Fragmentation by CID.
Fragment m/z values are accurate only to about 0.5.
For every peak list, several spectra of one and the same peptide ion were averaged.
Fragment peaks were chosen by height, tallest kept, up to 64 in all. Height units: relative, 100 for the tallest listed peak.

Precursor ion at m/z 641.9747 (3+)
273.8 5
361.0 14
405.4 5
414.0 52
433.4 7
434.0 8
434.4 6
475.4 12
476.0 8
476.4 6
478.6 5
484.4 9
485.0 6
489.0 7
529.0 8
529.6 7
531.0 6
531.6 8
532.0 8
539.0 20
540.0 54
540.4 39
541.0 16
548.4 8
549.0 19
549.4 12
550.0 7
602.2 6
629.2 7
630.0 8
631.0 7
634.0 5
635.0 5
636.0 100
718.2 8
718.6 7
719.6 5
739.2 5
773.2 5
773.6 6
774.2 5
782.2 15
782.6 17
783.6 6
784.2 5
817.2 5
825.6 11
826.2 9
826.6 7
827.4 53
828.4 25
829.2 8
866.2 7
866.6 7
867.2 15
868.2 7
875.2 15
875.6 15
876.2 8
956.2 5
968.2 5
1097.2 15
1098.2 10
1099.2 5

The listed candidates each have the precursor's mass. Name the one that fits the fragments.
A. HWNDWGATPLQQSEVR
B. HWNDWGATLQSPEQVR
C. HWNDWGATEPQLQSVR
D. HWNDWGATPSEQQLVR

Answer: C

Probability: 99%
Fragment annotation:
- y3, 361.0
- y4, 489.0
- y5, 602.2
- y7, 827.4
- y7 2+, 414.0
- y8 2+, 478.6
- y9 2+, 529.0
- b5, 739.2
- b7, 867.2
- b8, 968.2
- b8 2+, 484.4
- b9, 1097.2
- b9 2+, 549.0
- b12 2+, 718.2
- b13 2+, 782.6
- b14 2+, 825.6
- b15 2+, 875.2
- b9-H2O 2+, 540.0
- b8-NH3 2+ or b8-H2O 2+, 476.0
- parent-H2O 3+, 636.0
- y7 13C, 828.4
- b7 13C, 868.2
- b9 13C, 1098.2